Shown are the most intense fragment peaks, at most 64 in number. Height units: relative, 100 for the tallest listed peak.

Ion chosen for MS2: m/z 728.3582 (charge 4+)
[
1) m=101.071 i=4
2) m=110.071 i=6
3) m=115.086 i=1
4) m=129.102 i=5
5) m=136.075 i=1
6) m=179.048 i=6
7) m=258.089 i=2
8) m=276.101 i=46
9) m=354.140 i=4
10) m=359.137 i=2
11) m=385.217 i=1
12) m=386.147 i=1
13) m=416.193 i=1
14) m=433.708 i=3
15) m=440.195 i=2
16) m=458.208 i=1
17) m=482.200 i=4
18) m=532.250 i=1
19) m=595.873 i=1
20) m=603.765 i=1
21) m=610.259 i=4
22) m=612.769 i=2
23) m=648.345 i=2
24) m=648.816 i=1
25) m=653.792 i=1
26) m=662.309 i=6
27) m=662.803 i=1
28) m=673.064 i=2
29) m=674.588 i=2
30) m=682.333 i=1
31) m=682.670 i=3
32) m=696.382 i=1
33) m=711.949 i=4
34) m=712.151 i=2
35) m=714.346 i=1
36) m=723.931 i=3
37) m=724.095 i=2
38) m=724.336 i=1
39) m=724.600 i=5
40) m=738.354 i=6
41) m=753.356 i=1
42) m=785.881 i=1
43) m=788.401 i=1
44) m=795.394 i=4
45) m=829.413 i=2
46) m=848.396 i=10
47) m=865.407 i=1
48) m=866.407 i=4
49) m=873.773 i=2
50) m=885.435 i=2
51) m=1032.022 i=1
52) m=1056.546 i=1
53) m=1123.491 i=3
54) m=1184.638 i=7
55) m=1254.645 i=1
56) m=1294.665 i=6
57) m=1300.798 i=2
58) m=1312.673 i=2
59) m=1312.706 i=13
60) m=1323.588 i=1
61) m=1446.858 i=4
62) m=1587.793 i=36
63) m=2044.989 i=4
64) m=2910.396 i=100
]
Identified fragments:
179.048  y1
276.101  y2
532.250  y4
1587.793  y13
2044.989  y17
682.333  y17³⁺
354.140  b3
482.200  b4
610.259  b5
738.354  b6
866.407  b7
433.708  b7²⁺
1123.491  b9
612.769  b10²⁺
1323.588  b11
662.309  b11²⁺
258.089  y2-H2O
386.147  y3-H2O
785.881  y13-NH3²⁺
848.396  b7-H2O
603.765  b10-H2O²⁺
653.792  b11-NH3²⁺
724.095  prec-NH3⁴⁺
2910.396  prec
359.137  PC(+57.02)T internal
385.217  QQK internal
458.208  PC(+57.02)TV internal
101.071  imm Q
110.071  imm H
First choice: (+42.01)-SSHQQKQPC(+57.02)TVPPQLHQQQVKQPC(+57.02), probability 90%
Mods: acetylation on the N-terminus, carbamidomethylation on C9 and carbamidomethylation on C24
Formula: C122H196N40O39S2
Theoretical neutral mass: 2909.4025 Da
Error: +0.4 ppm
Intensity explained: 75%
Bond coverage: 11 of 23
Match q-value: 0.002
Taxon: Mus musculus
Observed mass: 2909.404 Da

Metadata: Derived from Mus musculus. The peptides went into the measurement without being digested by a protease. Analysis was carried out on Q Exactive.